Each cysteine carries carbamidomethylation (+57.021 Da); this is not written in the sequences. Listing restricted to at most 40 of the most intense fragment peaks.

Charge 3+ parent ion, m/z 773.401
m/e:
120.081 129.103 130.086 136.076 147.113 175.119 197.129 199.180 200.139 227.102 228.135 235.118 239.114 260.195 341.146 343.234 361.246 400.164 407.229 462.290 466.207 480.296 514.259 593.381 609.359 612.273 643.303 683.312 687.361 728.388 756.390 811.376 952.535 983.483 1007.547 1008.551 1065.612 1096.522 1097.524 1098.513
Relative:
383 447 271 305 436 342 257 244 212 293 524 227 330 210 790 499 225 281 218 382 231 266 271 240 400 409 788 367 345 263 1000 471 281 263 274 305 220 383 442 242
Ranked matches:
1. HTSASQAQLNSQLETIFTTLK [confident, 99%]
Elemental formula: C100H164N28O35
Monoisotopic mass: 2317.1914 Da
Intensity explained: 39%
Source protein: Inner membrane protein YejM (PMI0823, B4ET90)
Residues: 401-421
Neutral mass: 2317.181 Da
Explained peaks: 120.081 -> Imm-F | 129.103 -> y(1)-H2O | 130.086 -> y(1)-NH3 | 147.113 -> y(1) | 239.114 -> b(2) | 260.195 -> y(2) | 343.234 -> y(3)-H2O | 361.246 -> y(3) | 462.290 -> y(4) | 466.207 -> b(5)-H2O | 609.359 -> y(5) | 612.273 -> b(6) | 683.312 -> b(7) | 811.376 -> b(8) | 952.535 -> y(8) | 1065.612 -> y(9)

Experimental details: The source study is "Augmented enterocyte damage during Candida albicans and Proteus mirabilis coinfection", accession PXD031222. Species listed for the study: Candida albicans and Proteus mirabilis HI4320. Recorded for this sample: strain: HI4320; medium: KBM cell culture medium; treatment: none (unconditioned medium); time: 5 h. The sample was digested using trypsin. MS used: Q Exactive HF.